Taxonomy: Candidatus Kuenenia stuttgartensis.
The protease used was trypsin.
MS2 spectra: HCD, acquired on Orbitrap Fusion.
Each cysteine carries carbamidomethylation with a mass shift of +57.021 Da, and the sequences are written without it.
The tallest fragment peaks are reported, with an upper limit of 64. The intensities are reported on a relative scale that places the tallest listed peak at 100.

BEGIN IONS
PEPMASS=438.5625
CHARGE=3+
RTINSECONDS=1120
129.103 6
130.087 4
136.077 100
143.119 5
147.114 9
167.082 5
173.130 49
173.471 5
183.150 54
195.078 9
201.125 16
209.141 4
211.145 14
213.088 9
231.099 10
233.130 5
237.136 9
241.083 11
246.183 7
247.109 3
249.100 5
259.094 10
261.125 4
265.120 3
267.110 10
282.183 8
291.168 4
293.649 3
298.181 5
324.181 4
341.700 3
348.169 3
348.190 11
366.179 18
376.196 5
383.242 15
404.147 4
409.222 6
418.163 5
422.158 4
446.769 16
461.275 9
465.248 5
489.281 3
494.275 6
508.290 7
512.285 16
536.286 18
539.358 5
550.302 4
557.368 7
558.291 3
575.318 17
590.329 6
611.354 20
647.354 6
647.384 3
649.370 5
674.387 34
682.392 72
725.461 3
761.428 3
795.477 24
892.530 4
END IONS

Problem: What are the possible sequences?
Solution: EEYPIAVEHVK
Posterior probability: 99%

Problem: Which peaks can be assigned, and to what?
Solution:
* 129.10 = y1-H2O+
* 130.09 = y1-NH3+
* 136.08 = Y immonium
* 147.11 = y1+
* 183.15 = int PI-CO
* 209.14 = int HV-CO
* 211.15 = int PI
* 231.10 = a2+
* 233.13 = int YP-CO
* 237.14 = int HV
* 241.08 = b2-H2O+
* 246.18 = y2+
* 249.10 = int EH-H2O
* 259.09 = b2+
* 261.13 = int YP
* 267.11 = int EH
* 282.18 = int PIA
* 298.18 = y8+++
* 341.70 = y6++
* 348.17 = int VEH-H2O
* 366.18 = int VEH
* 383.24 = y3+
* 404.15 = b3-H2O+
* 422.16 = b3+
* 446.77 = y8++
* 465.25 = int VEHV
* 494.28 = y4-H2O+
* 512.29 = y4+
* 611.35 = y5+
* 647.35 = int PIAVEH
* 682.39 = y6+
* 795.48 = y7+
* 892.53 = y8+